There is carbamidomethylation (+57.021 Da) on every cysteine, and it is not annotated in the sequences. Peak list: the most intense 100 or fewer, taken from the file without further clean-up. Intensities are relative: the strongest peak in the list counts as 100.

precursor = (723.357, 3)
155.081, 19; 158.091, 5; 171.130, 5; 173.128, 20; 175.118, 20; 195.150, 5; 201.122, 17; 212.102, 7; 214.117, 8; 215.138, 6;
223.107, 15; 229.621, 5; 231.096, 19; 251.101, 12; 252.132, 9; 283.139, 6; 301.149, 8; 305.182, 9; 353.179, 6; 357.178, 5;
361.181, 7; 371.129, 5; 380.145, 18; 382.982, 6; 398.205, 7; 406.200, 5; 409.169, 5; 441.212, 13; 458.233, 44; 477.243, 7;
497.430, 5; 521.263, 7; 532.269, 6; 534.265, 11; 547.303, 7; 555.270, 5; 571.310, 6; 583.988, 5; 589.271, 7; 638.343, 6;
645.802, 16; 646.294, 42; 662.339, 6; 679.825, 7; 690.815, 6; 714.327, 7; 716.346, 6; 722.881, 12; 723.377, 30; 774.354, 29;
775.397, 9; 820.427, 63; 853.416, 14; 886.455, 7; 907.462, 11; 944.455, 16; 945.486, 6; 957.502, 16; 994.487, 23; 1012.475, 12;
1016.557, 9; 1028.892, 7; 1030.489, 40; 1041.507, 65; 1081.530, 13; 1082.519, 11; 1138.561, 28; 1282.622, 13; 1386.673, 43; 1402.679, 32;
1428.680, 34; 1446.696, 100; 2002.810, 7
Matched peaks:
mz,ion
175.118,y1
361.181,y3
458.233,y4
229.621,y4++
589.271,y5
646.294,y6
774.354,y7
944.455,y9
1041.507,y10
521.263,y10++
1138.561,y11
1282.622,y13
155.081,b2
283.139,b4
477.243,b6
534.265,b7
1030.489,b13
158.091,y1-NH3
441.212,y4-NH3
1012.475,b13-H2O
252.132,int. GPP
353.179,int. PPGT
Candidate sequences:
1. GPAGPPGPPGTSGPPGLQGMPGER (prob. 99%)
Elemental formula: C93H146N28O30S
Matched intensity: 36%
Bond coverage: 14 of 23
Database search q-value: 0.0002
Taxon: Rattus norvegicus
Precursor neutral mass: 2167.049 Da

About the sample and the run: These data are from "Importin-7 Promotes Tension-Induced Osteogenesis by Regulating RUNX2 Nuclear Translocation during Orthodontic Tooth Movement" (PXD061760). organism=Rattus norvegicus. The sample: material: bone marrow mesenchymal stem cells (lysate); pull-down: anti-IPO7 antibody; extract: immunoprecipitate. Protein cleavage by trypsin. The mass spectrometer was Q Exactive. The software merged each recognised isotope cluster into one peak at charge 1.